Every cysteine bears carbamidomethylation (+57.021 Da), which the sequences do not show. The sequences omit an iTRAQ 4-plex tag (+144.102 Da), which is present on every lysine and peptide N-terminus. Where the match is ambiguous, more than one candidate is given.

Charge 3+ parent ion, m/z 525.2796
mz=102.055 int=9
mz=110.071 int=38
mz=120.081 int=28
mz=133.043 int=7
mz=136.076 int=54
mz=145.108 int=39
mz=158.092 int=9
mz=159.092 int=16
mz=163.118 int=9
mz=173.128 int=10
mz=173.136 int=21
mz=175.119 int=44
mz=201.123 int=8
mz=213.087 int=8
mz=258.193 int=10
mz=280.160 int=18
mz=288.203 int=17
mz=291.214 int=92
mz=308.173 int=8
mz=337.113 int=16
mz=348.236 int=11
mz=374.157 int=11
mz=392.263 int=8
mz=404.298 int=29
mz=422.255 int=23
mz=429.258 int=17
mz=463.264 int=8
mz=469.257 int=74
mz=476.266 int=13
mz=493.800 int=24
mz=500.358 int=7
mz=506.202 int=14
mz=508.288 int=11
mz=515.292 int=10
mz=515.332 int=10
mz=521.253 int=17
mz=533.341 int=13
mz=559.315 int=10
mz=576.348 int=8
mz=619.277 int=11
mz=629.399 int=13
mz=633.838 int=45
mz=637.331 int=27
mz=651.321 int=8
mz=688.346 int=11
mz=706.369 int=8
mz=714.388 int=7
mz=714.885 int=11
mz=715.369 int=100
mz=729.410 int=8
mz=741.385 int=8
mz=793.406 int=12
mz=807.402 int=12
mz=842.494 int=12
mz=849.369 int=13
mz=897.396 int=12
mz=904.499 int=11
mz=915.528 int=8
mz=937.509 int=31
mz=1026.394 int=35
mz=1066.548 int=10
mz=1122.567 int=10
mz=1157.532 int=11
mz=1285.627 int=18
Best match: ISMPDVDLHMK (high)
Modified residues: only the fixed ones | Elemental formula: C63[13C]6H116N16[15N]2O19S2 | Cleavages seen: 6 of 10 | Protein: AHNAK nucleoprotein (Ahnak, E9Q616) | Position in protein: 945-955 | Protein's organism: Mus musculus | Precursor neutral mass: 1572.817 Da | Order not shown by the fragments: S2-M3, P4-D5, V6-L8
Fragment matches: 110.071 imm(H), 145.108 cleaved tag, 258.193 b1, 280.160 y3++, 291.214 y1, 422.255 y2, 476.266 b3, 559.315 y3, 688.346 b5

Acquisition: organism=Mus musculus. The sample: material: sperm; itraq mix: Cmtm4 knockout and wild type. The peptides come from proteins digested with trypsin. Run on Q Exactive.